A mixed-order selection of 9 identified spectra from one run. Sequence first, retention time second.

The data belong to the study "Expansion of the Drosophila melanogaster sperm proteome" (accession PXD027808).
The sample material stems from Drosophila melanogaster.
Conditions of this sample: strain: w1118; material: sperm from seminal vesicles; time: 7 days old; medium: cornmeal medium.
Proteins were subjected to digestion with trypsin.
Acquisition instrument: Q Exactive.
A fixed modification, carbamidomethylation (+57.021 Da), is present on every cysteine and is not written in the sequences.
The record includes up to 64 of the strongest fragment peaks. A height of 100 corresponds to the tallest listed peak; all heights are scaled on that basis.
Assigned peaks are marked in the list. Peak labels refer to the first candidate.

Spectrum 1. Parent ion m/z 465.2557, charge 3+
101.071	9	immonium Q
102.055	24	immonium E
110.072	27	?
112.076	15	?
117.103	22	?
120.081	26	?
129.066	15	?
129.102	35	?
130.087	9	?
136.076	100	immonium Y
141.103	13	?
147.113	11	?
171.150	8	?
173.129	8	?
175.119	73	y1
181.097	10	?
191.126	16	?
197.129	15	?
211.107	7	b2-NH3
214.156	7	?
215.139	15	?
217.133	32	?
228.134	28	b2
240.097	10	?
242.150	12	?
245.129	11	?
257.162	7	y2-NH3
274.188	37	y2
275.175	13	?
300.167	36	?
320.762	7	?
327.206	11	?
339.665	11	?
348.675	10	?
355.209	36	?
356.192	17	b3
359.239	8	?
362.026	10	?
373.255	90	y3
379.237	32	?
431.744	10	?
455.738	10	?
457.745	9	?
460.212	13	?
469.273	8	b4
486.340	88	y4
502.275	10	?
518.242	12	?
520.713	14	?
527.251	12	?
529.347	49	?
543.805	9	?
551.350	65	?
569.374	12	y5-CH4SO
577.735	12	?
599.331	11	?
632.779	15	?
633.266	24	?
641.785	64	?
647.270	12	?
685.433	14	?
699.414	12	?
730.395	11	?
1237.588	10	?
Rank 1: VQQLYEM(ox)IVVR
P(correct): 99%
Eluted at 62.2 min

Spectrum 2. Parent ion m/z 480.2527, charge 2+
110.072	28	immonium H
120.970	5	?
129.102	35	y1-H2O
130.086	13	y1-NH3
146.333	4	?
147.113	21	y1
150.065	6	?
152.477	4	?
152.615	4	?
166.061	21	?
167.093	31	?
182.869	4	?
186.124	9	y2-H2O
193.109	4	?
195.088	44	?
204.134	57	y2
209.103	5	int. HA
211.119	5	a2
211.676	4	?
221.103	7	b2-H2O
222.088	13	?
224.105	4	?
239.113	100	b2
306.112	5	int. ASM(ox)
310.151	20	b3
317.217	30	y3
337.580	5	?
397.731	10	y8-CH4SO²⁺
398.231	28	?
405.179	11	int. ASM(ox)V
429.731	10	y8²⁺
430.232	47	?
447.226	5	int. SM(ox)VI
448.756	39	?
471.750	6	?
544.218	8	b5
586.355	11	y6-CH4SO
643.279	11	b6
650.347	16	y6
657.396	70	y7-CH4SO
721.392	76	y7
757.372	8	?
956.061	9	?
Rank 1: THASM(ox)VIGK
P(correct): 99%
Eluted at 31.3 min

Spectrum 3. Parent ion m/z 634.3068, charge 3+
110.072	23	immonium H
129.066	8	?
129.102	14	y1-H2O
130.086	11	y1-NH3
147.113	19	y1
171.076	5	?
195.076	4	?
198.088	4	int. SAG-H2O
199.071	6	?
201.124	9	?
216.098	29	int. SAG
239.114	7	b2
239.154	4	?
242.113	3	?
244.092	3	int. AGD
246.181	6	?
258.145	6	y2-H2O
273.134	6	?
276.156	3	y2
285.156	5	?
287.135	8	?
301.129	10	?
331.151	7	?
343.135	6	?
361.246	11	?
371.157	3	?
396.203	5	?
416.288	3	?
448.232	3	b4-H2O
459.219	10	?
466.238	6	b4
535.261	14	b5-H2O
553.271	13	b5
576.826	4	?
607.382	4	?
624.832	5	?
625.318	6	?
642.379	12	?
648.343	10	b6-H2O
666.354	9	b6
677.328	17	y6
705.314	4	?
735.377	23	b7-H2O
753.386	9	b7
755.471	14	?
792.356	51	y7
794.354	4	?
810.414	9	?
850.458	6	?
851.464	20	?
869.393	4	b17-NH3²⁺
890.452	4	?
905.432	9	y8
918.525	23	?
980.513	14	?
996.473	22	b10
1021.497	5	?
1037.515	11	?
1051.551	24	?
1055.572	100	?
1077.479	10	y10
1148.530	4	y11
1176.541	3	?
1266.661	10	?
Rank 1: HTVQSLSAGDIDGCALEK
P(correct): 99%
Eluted at 54.6 min

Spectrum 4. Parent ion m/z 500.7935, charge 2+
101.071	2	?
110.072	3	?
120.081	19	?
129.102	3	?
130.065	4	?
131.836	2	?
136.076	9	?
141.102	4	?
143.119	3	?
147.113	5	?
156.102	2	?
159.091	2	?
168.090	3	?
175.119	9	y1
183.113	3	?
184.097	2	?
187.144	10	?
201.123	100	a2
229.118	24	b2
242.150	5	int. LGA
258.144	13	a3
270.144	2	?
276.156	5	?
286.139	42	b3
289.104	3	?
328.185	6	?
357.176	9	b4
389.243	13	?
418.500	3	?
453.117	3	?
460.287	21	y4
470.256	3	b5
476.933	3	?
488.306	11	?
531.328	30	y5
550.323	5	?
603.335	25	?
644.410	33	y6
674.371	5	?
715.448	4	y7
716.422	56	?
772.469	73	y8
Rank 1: DLGALAALTR
P(correct): 99%
Eluted at 74.6 min

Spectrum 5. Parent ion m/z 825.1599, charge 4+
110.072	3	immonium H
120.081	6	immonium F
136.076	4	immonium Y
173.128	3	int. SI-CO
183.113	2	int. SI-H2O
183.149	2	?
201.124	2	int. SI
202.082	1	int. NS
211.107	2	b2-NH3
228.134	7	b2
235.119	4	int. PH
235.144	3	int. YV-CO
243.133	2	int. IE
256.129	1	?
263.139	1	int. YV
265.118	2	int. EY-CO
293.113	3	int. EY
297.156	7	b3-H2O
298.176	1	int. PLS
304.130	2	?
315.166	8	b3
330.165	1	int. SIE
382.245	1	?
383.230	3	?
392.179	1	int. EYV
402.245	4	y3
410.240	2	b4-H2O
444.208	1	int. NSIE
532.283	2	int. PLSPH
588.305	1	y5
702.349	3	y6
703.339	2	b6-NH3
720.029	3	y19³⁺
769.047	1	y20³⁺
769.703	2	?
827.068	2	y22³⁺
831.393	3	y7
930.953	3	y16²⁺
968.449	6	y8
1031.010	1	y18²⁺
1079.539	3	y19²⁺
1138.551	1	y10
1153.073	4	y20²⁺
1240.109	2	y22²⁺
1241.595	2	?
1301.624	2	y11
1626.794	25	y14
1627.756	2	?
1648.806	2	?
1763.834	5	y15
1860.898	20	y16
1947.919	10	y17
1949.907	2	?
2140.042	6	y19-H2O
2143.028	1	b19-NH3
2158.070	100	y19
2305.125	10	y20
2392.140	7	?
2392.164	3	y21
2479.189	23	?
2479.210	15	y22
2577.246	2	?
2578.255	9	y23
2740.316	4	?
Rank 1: LNSIEYVSSFPLSPHPEVYGLHENADINR
P(correct): 99%
Eluted at 78.3 min

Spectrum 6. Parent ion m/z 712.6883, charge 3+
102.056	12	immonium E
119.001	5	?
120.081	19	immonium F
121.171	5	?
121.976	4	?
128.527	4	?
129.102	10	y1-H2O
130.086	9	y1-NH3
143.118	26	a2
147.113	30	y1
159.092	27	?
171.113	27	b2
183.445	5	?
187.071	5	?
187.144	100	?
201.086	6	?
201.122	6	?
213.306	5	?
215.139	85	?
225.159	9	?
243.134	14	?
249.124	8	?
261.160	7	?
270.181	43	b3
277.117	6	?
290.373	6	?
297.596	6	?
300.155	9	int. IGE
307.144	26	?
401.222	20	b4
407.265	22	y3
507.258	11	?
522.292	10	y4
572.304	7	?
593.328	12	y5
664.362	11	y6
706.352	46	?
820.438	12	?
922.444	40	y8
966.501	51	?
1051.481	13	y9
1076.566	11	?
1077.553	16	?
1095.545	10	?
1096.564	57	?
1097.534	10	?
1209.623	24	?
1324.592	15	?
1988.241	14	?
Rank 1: GIVMIGEIGGSAEEEAADFLK
P(correct): 99%
Probable co-eluting peptide: TLIEFIAQSICK (2+), giving b2 215.139, y2 307.144, y4 507.258, y6 706.352, y8 966.501, y9 1095.545
Eluted at 93.3 min

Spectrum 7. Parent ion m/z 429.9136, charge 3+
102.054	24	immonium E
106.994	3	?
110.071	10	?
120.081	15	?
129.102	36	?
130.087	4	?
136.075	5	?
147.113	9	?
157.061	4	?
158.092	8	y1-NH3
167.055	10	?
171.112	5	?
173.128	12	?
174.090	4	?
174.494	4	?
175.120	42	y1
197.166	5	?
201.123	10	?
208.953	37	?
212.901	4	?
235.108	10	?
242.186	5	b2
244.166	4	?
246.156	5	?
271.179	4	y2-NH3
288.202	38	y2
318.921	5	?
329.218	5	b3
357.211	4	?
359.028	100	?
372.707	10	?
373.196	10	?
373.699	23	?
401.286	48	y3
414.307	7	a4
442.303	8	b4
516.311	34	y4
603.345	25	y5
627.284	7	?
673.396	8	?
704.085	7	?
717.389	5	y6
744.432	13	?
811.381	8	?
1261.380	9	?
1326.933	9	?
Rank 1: KLSIENSDLLR
P(correct): 99%
Eluted at 57.5 min

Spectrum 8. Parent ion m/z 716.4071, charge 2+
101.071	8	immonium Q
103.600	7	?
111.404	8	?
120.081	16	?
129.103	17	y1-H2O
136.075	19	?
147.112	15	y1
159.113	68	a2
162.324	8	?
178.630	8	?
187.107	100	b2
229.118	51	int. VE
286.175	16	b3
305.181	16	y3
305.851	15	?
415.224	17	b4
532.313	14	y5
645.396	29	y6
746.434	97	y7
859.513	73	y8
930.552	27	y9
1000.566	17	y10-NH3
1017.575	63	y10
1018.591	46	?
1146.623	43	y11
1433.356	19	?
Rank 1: SVVESAITLVQSAK
P(correct): 99%
Eluted at 76.2 min

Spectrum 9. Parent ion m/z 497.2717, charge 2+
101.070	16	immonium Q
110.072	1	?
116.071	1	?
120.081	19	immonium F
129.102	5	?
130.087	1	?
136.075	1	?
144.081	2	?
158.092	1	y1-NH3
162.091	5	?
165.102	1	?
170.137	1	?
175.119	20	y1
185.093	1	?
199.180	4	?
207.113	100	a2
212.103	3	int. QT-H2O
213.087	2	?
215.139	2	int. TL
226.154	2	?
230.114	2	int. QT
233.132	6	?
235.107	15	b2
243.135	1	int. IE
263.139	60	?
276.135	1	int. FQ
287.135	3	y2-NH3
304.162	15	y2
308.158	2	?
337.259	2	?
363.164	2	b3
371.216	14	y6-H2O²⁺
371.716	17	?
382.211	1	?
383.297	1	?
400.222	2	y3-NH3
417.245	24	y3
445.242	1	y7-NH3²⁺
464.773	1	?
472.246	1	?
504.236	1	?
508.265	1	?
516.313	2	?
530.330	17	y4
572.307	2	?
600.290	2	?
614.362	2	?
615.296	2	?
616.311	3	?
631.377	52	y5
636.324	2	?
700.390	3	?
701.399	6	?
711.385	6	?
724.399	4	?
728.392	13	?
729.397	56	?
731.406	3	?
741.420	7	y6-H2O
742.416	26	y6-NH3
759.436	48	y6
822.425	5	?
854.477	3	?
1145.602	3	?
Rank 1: SFQTLIER
P(correct): 99%
Eluted at 58.5 min